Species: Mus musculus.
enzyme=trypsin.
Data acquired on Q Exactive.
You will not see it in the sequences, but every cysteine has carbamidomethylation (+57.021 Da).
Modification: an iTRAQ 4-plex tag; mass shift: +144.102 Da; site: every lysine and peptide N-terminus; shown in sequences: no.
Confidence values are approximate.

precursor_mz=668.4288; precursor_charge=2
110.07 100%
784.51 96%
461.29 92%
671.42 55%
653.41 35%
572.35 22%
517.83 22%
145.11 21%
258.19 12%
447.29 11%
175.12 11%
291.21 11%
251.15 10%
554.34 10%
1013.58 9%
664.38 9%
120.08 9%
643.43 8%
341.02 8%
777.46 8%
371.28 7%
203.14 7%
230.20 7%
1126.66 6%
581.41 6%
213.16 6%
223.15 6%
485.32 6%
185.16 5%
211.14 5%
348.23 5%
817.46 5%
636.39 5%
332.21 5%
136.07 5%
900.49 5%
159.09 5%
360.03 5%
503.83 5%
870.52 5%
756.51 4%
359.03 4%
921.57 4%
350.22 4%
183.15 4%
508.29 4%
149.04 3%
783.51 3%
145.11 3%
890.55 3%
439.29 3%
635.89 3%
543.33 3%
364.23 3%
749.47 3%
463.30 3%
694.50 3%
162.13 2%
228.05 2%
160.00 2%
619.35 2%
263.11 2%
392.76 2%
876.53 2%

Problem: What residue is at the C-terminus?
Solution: Alanine [A].

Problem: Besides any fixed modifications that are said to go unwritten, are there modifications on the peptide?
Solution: None.

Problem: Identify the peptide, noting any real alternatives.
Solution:
#1 ILGGSVLHLVLA 0.99

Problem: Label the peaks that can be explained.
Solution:
203.14  y2
258.19  b1
371.28  b2
485.32  b4
572.35  b5
671.42  b6
784.51  b7
921.57  b8
461.29  b8^2+
517.83  b9^2+
890.55  y9-H2O
554.34  b5-H2O
653.41  b6-H2O
230.20  a1
643.43  a6
756.51  a7
185.16  int(VL-CO)
213.16  int(VL)
223.15  int(LH-CO)
251.15  int(LH)
350.22  int(VLH)
364.23  int(LHL)
463.30  int(VLHL)
110.07  Imm-H
145.11  whole tag

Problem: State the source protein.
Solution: Ubiquitin-like protein NEDD8 (Nedd8, P29595), residues 61 to 72.

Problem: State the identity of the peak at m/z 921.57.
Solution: mz=921.57; ion=b8; description=the first 8 residues (ILGGSVLH), charge 1+

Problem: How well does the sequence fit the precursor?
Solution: Using the theoretical m/z of 668.4277, one obtains an error of +1.7 ppm.

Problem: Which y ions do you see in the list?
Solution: y2.